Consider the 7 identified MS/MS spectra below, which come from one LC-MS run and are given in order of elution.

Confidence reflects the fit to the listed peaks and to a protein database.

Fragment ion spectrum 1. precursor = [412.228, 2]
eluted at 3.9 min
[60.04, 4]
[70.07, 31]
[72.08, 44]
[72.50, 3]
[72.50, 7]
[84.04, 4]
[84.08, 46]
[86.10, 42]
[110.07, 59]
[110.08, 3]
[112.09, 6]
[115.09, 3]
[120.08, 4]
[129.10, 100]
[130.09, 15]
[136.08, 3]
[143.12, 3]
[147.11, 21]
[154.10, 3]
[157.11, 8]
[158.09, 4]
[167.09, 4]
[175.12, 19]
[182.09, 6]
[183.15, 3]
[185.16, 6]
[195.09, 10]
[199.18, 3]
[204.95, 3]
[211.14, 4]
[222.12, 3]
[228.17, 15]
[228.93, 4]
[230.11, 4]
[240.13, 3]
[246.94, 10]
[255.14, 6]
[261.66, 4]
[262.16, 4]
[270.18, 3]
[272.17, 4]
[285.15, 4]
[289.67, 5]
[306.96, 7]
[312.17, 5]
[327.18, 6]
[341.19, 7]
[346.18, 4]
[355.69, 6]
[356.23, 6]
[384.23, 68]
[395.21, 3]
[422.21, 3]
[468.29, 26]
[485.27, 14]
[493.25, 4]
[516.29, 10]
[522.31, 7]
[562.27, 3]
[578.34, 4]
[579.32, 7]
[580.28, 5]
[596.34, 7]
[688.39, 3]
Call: IGHNLNR (high)
Peaks accounted for: Imm-L/I at 86.10; Imm-H at 110.07; Imm-R-NH3 at 112.09; a2 at 143.12; y1-H2O at 157.11; y1-NH3 at 158.09; y1 at 175.12; y5++ at 327.18; y6++ at 355.69; y3-H2O at 384.23; b4 at 422.21; y4 at 516.29

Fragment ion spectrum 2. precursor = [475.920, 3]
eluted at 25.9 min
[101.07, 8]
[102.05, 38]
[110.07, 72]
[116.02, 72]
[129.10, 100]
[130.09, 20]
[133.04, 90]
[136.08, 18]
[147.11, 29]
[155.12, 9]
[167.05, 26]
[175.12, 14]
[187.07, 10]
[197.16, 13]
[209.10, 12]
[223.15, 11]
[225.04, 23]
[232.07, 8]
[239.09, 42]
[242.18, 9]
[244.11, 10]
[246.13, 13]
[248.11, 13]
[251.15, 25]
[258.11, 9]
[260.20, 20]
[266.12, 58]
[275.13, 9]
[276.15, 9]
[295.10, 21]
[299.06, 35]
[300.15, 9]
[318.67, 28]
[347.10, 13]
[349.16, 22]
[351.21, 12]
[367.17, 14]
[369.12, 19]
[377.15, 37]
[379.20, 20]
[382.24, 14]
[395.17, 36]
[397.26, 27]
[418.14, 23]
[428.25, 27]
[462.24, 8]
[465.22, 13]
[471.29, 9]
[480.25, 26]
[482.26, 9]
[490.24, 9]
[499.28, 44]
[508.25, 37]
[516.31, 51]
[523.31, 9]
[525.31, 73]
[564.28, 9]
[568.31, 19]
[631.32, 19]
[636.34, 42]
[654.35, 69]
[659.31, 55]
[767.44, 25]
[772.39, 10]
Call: HAGAQVVVVDM[+15.9949]GVK (fairly high)
Peaks accounted for: Imm-Q at 101.07; Imm-H at 110.07; y1-H2O at 129.10; y1-NH3 at 130.09; y1 at 147.11; b2 at 209.10; b3-H2O at 248.11; b3 at 266.12; b5 at 465.22; b6 at 564.28; b13-H2O++ at 631.32

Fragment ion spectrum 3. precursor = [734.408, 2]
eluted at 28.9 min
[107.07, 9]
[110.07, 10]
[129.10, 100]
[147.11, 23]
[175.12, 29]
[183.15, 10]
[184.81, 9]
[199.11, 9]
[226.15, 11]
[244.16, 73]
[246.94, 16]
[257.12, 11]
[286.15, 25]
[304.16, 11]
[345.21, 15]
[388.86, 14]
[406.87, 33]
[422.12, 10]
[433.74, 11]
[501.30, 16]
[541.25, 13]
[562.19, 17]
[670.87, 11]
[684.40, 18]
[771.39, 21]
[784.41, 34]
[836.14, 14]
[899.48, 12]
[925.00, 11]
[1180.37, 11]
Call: KVNAASLPADGVTPK (fairly high)
Peaks accounted for: y1-H2O at 129.10; y1 at 147.11; y2-H2O at 226.15; y2 at 244.16; int. NAA at 257.12; y3 at 345.21; y5 at 501.30; b7 at 684.40; y8 at 784.41

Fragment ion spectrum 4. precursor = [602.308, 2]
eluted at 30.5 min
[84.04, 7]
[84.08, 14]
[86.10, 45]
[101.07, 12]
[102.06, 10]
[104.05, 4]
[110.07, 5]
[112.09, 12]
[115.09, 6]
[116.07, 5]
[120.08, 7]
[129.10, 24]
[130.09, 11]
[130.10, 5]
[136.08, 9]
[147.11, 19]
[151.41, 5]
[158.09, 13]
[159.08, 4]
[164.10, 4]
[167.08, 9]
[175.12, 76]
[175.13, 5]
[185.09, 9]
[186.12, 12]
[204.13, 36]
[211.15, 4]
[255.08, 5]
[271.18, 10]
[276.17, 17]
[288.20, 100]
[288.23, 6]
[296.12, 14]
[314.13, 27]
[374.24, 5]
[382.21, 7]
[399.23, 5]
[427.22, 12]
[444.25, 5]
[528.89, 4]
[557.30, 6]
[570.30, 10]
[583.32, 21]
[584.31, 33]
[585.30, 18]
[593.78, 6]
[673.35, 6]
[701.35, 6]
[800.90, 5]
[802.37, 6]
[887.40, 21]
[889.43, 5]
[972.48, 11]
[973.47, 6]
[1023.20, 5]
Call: RGGLGEMEGIGK (high)
Peaks accounted for: Imm-E-H2O at 84.04; Imm-K-NH3 at 84.08; Imm-L/I at 86.10; Imm-E at 102.06; Imm-M at 104.05; Imm-R-NH3 at 112.09; y1-H2O at 129.10; y1-NH3 at 130.09; y1 at 147.11; y2-H2O at 186.12; y2 at 204.13; y4 at 374.24; b6 at 570.30; a7 at 673.35; b7 at 701.35; y8-H2O at 802.37; b9 at 887.40; y10-H2O at 972.48; y10-NH3 at 973.47

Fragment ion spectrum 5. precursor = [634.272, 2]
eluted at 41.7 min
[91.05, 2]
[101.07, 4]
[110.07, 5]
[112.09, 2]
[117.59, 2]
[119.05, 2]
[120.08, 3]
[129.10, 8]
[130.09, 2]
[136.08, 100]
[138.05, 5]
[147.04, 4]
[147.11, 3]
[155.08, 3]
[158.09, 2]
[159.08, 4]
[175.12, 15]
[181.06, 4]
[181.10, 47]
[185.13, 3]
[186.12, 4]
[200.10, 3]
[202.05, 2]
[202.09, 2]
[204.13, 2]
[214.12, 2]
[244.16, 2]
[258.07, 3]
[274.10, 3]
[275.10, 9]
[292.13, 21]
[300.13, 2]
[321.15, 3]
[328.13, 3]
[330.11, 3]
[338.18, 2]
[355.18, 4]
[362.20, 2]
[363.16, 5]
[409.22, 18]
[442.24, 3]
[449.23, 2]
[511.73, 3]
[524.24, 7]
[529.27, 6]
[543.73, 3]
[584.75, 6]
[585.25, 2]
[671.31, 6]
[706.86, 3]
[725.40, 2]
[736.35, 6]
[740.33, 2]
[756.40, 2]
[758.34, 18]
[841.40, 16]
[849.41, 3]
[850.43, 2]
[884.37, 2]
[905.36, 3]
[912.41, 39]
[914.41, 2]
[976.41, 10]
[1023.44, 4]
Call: YQAM[+15.9949]SFDAYR (high)
Peaks accounted for: Imm-Q at 101.07; Imm-R-NH3 at 112.09; Imm-F at 120.08; Imm-Y at 136.08; y1-NH3 at 158.09; y1 at 175.12; int. QA at 200.10; b2-NH3 at 275.10; b2 at 292.13; y2-NH3 at 321.15; y2 at 338.18; b3 at 363.16; y3 at 409.22; y4 at 524.24; y9-H2O++ at 543.73; y5 at 671.31; y6-H2O at 740.33; y6 at 758.34; y8-CH4SO at 912.41; y8 at 976.41
Probably mixed in: RVADSPTNVLITGESGTGK [z=3] - y1 at 147.11; y2 at 204.13; y4 at 362.20; b4 at 442.24; y5 at 449.23; b5 at 529.27; y8 at 736.35

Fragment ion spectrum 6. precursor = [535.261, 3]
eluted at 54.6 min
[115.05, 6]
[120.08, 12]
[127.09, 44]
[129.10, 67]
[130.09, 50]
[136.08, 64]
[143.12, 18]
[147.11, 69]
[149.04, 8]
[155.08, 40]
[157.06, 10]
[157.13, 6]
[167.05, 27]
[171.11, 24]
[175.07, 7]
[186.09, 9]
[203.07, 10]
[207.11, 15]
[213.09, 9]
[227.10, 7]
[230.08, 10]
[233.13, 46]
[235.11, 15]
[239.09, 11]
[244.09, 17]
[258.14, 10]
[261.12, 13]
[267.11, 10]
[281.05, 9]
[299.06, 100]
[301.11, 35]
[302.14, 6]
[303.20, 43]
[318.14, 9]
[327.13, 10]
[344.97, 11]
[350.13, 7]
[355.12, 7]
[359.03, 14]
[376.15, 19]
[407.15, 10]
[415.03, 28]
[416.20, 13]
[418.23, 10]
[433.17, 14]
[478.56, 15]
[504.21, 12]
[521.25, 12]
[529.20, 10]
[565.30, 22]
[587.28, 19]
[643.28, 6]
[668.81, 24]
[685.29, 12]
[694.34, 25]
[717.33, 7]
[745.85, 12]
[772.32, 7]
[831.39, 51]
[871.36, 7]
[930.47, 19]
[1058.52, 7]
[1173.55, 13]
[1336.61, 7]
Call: IGPYDQVHEFDGVK (high)
Peaks accounted for: Imm-F at 120.08; int. GP-CO at 127.09; y1-H2O at 129.10; y1-NH3 at 130.09; Imm-Y at 136.08; a2 at 143.12; y1 at 147.11; int. GP at 155.08; b2 at 171.11; int. PY-CO at 233.13; int. DQ at 244.09; int. PY at 261.12; int. HE at 267.11; y3 at 303.20; int. GPY at 318.14; int. PYD at 376.15; int. YDQ at 407.15; y7++ at 416.20; y4 at 418.23; int. GPYD at 433.17; y12+++ at 478.56; int. PYDQ at 504.21; y9-NH3++ at 521.25; int. HEFD at 529.20; y5 at 565.30; y10++ at 587.28; y11++ at 668.81; y6 at 694.34; y12++ at 717.33; y13++ at 745.85; y7 at 831.39; y8 at 930.47; y9 at 1058.52; y10 at 1173.55; y11 at 1336.61

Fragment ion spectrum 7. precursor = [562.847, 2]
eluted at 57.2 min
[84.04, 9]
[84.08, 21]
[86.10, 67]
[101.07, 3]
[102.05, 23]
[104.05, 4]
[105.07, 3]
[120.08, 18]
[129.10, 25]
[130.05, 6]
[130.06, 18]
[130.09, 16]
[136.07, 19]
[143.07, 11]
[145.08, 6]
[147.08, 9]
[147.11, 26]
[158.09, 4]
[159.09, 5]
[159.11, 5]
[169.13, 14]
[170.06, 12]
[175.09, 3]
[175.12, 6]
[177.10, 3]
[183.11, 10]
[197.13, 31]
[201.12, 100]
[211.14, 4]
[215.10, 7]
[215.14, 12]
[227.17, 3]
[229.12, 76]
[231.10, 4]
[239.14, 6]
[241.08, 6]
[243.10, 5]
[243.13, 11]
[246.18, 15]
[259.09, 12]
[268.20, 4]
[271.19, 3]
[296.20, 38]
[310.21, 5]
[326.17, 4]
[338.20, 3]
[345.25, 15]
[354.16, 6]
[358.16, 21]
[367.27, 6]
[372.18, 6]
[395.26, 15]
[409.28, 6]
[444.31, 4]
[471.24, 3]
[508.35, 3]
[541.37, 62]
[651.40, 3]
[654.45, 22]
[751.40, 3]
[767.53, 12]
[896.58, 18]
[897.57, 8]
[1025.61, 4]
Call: VEEILPVVVK (high)
Peaks accounted for: Imm-E-H2O at 84.04; Imm-K-NH3 at 84.08; Imm-L/I at 86.10; Imm-E at 102.05; y1-H2O at 129.10; y1-NH3 at 130.09; y1 at 147.11; int. PV-CO at 169.13; int. PV at 197.13; a2 at 201.12; int. LP at 211.14; int. EI-CO at 215.14; int. IL at 227.17; b2 at 229.12; int. EE-CO at 231.10; int. EE-H2O at 241.08; int. EI at 243.13; y2 at 246.18; int. EE at 259.09; y5++ at 271.19; int. PVV at 296.20; int. LPV at 310.21; y3 at 345.25; int. EEI-H2O at 354.16; b3 at 358.16; int. EEI at 372.18; int. PVVV at 395.26; int. LPVV at 409.28; y4 at 444.31; b4 at 471.24; y5 at 541.37; y6 at 654.45; y7 at 767.53; y8 at 896.58; y9 at 1025.61

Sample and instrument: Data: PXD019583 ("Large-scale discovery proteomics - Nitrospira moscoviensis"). Sample origin: Nitrospira moscoviensis. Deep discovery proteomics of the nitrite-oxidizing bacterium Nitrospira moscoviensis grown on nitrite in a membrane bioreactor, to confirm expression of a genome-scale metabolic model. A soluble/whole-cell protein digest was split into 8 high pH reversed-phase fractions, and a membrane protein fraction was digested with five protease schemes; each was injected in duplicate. Experimental condition: run type: fraction series; strain: M-1; genome: NZ_CP011801.1; material: cells; medium: NOB mineral salts medium with nitrite; setting: membrane bioreactor, steady state; extract: soluble protein fraction, high pH reversed-phase fractionated; fraction: high pH fraction 3. For digestion, trypsin was used. The instrument was Q Exactive.